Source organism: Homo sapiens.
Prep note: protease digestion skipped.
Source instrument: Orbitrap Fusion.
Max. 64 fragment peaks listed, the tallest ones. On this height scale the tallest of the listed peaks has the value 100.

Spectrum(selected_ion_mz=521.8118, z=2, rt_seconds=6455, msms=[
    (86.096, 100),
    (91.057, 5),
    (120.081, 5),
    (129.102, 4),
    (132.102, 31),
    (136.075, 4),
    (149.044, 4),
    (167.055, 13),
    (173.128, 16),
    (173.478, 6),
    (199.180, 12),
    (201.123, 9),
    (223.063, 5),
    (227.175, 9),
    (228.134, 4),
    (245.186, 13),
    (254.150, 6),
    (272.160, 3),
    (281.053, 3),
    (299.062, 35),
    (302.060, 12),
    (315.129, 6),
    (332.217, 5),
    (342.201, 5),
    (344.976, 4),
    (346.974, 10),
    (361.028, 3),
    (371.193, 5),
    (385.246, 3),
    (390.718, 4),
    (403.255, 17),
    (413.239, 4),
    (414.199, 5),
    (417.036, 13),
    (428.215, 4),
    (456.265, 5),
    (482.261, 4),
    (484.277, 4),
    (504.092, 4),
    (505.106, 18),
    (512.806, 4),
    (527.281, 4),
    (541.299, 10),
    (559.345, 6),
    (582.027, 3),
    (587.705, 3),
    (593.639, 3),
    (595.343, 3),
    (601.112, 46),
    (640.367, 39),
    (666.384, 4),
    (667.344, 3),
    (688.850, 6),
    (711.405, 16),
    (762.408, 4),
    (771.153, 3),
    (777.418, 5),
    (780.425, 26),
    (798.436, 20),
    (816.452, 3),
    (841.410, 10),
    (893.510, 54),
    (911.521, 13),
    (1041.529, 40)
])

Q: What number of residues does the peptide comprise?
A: Residues: 11.

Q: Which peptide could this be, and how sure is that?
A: LLDAAGVASLL
Match confidence: 99%

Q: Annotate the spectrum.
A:
86.096  Imm-L/I
132.102  y1
173.128  SL-CO internal
199.180  a2
201.123  SL internal
227.175  b2
228.134  AGV internal
245.186  y2
254.150  ASL-H2O internal
272.160  ASL internal
315.129  DAAG internal
332.217  y3
342.201  b3
371.193  LDAA internal
385.246  y4-H2O
403.255  y4
413.239  b4
484.277  b5
512.806  prec-H2O++
541.299  b6
559.345  y6
640.367  b7
711.405  b8
780.425  b9-H2O
798.436  b9
816.452  y9
893.510  b10-H2O
911.521  b10

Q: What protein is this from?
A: 60 kDa heat shock protein, mitochondrial (HSPD1, P10809), residues 529 to 539.

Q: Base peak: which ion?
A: Ion Imm-L/I is the peak at m/z 86.096: the immonium ion of leucine or isoleucine.

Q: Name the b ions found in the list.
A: b2, b3, b4, b5, b6, b7, b8, b9 and b10.